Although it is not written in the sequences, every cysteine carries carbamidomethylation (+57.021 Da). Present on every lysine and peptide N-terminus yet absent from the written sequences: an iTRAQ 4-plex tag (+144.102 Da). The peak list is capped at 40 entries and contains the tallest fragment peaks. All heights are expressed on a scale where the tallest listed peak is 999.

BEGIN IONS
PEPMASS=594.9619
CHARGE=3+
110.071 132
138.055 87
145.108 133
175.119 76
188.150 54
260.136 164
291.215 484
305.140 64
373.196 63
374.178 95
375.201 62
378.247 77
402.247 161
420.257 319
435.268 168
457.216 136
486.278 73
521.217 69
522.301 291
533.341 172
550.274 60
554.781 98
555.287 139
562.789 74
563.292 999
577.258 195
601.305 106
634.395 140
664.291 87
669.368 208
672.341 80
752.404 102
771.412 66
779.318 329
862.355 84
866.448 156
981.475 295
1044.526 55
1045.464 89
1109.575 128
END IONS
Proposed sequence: NNIHCNTIAPNAGSR
Assignment confidence: 0.90
Modified residues: only the fixed ones; Formula: C69[13C]3H119N26[15N]O24S; Monoisotopic mass: 1781.8713 Da; Precursor mass error: -4.2 ppm; Explained intensity: 10%; Observed mass: 1781.864 Da; Residues the ladder does not order: N1-N2, H4-I8, P10-S14
Ion assignments: {"110.071": "immonium H", "145.108": "tag ion", "175.119": "y1", "373.196": "b2", "486.278": "b3", "601.305": "y6", "672.341": "y7"}

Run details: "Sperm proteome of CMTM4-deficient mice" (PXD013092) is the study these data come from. Sample species: Mus musculus. Conditions of this sample: material: sperm; itraq mix: Cmtm4 knockout and wild type. Digestion of the proteins employed trypsin. Data acquired on Q Exactive.